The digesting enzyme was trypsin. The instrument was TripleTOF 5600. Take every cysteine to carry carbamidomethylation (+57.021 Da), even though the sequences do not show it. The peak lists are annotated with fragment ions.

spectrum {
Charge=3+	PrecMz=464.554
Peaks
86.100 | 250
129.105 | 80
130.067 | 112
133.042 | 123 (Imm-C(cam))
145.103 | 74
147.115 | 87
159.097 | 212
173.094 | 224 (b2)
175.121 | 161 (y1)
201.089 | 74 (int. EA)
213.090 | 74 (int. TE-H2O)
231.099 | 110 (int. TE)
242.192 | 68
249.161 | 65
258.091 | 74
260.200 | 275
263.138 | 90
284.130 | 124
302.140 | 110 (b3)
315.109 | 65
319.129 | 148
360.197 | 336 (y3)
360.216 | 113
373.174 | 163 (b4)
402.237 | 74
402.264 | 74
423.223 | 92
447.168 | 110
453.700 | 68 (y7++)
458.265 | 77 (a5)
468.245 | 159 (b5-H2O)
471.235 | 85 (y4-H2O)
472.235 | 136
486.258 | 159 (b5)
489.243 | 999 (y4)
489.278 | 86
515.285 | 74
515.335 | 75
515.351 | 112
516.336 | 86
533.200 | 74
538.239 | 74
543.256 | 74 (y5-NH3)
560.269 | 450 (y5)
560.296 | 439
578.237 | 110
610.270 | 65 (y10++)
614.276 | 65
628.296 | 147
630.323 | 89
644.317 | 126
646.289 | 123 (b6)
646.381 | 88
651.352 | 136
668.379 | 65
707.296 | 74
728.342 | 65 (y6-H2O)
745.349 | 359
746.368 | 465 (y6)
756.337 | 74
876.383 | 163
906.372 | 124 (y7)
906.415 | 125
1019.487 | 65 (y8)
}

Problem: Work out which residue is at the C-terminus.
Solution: That is arginine (R).

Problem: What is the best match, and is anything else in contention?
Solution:
1) ATEALCWAEGQR, probability 0.99

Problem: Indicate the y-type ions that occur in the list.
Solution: y1, y3, y4, y5, y6, y7, y8 and y10.